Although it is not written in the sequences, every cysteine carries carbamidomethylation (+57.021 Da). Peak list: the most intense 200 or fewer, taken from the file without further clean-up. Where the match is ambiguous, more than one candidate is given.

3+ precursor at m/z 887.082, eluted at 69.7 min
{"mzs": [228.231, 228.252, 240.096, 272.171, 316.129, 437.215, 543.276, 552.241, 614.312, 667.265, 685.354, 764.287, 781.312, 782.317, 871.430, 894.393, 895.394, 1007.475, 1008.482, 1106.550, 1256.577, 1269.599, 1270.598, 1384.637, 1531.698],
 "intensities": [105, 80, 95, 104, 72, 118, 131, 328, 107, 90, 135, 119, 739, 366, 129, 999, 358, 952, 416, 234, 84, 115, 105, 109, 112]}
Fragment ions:
- 437.215: y3 +FDR
- 552.241: y4 +D
- 667.265: y5 +D
- 781.312: y6 +N
- 894.393: y7 +L
- 1007.475: y8 +I
- 1106.550: y9 +V
- 1269.599: y10 +Y
- 1384.637: y11 +D
- 1531.698: y12 +F
- 543.276: b5
- 614.312: b6 +A
- 685.354: b7 +A
- 871.430: b8 +W
- 764.287: y6-NH3
- 316.129: internal WE
- 782.317: y6 isotope
- 895.394: y7 isotope
- 1008.482: y8 isotope
- 1270.598: y10 isotope
Peptide call: AKDEVAAWEQFDYVILNDDFDR
Estimated confidence: 99%
Competing matches: none
Modifications: none
Theoretical neutral mass: 2658.2238 Da
Bond coverage: 14 of 21
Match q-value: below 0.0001
Source protein: Guanylate kinase (gmk, Q9A7N9)
Species: Caulobacter vibrioides
Measured neutral mass: 2658.224 Da

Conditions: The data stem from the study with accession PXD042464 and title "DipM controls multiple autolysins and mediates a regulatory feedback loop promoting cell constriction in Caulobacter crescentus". The material is from Caulobacter vibrioides. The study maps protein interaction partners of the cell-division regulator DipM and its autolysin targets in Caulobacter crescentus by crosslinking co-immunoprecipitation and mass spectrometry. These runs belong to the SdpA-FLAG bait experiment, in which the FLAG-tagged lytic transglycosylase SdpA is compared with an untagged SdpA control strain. Recorded for this sample: strain: NA1000 derivative; material: cells; extract: anti-FLAG co-immunoprecipitation after formaldehyde crosslinking. For digestion, trypsin was used. Spectra from Q Exactive Plus, fragmentation method HCD.